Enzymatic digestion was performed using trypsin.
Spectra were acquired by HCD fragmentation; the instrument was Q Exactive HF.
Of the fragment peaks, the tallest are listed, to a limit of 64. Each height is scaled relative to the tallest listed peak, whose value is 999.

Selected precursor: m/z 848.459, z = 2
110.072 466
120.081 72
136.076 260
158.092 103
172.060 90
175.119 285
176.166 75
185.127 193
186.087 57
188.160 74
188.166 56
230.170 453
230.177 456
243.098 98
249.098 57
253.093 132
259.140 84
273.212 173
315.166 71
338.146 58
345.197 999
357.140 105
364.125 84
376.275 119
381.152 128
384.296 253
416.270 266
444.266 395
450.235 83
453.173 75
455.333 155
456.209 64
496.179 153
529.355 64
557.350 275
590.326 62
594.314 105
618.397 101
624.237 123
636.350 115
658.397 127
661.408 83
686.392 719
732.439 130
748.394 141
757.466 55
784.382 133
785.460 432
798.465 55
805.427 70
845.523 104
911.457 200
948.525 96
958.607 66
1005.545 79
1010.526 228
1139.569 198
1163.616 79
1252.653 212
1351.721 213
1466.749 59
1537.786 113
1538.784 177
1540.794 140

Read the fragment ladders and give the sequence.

Precursor m/z 848.459 at 2+ works out to 1694.903 Da neutral mass.

y ladder (C-terminus first), start = water + proton (19.018):
y1 175.119: +156.101 = R
y 590.326: +415.207 = a gap (residues unknown)
y 748.394: +158.068 = a gap consistent with A + S, or G + T
y 911.457: +163.063 = Y
y 1010.526: +99.069 = V
y 1139.569: +129.043 = E
y 1252.653: +113.084 = L/I
y 1351.721: +99.068 = V
From the end of the y ladder to the whole peptide (MH+): 344.19 = D with the terminal +229.16

For the b series, read from the N-terminus and start from a proton (1.007):
b1 345.197: +344.190 = D with the terminal +229.16
b2 444.266: +99.069 = V
b3 557.350: +113.084 = L/I
b4 686.392: +129.042 = E
b5 785.460: +99.068 = V
b6 948.525: +163.065 = Y
b7 1005.545: +57.020 = G
b9 1163.616: +158.071 = a gap consistent with A + S, or G + T

Joining the ladders at b 1005.545 and y 590.326: 101.05 = T
Joining the ladders at b 1163.616 and y 590.326: 57.02 = G
Joining the ladders at b 1163.616 and y 175.119: 358.18 = a gap (residues unknown)

What the steps support is (+229.16)-DVLEVYGTG(358.18 Da)R; they leave the rest open. Each L may be isoleucine.

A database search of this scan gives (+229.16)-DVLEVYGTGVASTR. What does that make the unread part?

VAST weighs 358.185, for the gap of 358.18.
The peptide's calculated mass is 1694.904 Da.

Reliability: firm
Fragment ions:
345.197: b1
686.392: b4
230.170: intact tag
785.460: b5
444.266: b2
175.119: y1
557.350: b3
416.270: a2
136.076: imm Y
1010.526: y10
1351.721: y13
1252.653: y12
911.457: y9
1139.569: y11
748.394: y8
658.397: a4
158.092: y1-17
948.525: b6
259.140: y2-17
1163.616: b9
1005.545: b7
315.166: internal-GTGV
529.355: a3
590.326: y6
757.466: a5